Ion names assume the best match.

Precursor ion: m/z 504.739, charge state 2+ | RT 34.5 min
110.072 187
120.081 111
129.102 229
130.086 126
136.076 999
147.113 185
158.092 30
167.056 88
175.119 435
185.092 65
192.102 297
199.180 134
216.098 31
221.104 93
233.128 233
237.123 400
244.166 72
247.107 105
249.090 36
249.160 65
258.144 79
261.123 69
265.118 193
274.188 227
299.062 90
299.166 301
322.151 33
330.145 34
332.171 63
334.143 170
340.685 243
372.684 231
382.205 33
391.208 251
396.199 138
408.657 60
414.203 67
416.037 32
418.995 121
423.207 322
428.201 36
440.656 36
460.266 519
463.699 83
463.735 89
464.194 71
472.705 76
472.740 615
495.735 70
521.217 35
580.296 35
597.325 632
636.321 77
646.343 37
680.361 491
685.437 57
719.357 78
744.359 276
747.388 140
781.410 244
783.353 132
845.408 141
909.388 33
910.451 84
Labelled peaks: 175.119: y1+ +R, 274.188: y2+ +V, 460.266: y3+ +W, 597.325: y4+ +H, 299.166: y4++, 744.359: y5+ +M[Oxidation], 372.684: y5++, 845.408: y6+ +T, 423.207: y6++, 265.118: b2+ +YT, 158.092: y1-NH3+, 580.296: y4-NH3+, 680.361: y5-CH4SO+, 340.685: y5-CH4SO++, 781.410: y6-CH4SO+, 391.208: y6-CH4SO++, 414.203: y6-H2O++, 247.107: b2-H2O+, 237.123: a2+, 472.740: p-CH4SO++, 495.735: p-H2O++, 249.090: int TM[Oxidation], 110.072: imm. H, 136.076: imm. Y
Candidates, best first:
  YTM[Oxidation]HWVR (0.99)
Monoisotopic mass: 1007.4647 Da; Explained intensity: 66%; Bonds covered: 6 of 6; Source protein: Immunoglobulin heavy variable 3-43 (IGHV3-43, A0A0B4J1X8); Location: 51-57; Organism: Homo sapiens; Neutral mass: 1007.463 Da; Order not fixed by the main ion series: none

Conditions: The material is from Homo sapiens. These are HCD spectra.